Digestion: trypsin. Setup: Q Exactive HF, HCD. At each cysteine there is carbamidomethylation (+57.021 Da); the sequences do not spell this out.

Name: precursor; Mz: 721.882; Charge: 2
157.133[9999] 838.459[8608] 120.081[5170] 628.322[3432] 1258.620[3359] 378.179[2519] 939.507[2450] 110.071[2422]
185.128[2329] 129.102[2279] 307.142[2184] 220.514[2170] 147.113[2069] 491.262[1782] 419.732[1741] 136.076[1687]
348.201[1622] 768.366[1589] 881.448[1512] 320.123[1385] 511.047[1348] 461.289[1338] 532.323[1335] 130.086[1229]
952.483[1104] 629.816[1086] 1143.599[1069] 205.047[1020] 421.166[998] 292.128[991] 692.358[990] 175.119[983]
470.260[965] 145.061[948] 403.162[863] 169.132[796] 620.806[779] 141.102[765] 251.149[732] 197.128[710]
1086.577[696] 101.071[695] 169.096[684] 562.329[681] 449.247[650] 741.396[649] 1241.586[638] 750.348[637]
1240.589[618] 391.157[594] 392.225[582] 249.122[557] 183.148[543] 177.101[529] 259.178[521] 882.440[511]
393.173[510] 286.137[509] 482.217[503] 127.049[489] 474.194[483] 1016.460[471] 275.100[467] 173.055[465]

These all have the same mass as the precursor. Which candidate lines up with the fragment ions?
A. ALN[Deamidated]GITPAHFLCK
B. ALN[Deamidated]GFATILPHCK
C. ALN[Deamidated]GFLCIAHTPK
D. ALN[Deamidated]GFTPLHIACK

The answer is D.

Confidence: near certain
Labelled peaks:
m/z 147.113: y1 +K
m/z 307.142: y2 +C
m/z 378.179: y3 +A
m/z 491.262: y4 +I
m/z 628.322: y5 +H
m/z 838.459: y7 +PL
m/z 419.732: y7(2+)
m/z 939.507: y8 +T
m/z 470.260: y8(2+)
m/z 1086.577: y9 +F
m/z 1143.599: y10 +G
m/z 1258.620: y11 +N[Deamidated]
m/z 629.816: y11(2+)
m/z 185.128: b2 +AL
m/z 952.483: b9
m/z 129.102: y1-18
m/z 130.086: y1-17
m/z 1241.586: y11-17
m/z 620.806: y11-18(2+)
m/z 157.133: a2
m/z 145.061: int N[Deamidated]G-28
m/z 173.055: int N[Deamidated]G
m/z 249.122: int FT
m/z 251.149: int LH
m/z 286.137: int LN[Deamidated]G
m/z 320.123: int N[Deamidated]GF
m/z 348.201: int PLH
m/z 449.247: int TPLH
m/z 461.289: int PLHI
m/z 482.217: int HIAC
m/z 532.323: int PLHIA
m/z 692.358: int PLHIAC
m/z 110.071: immonium H
m/z 120.081: immonium F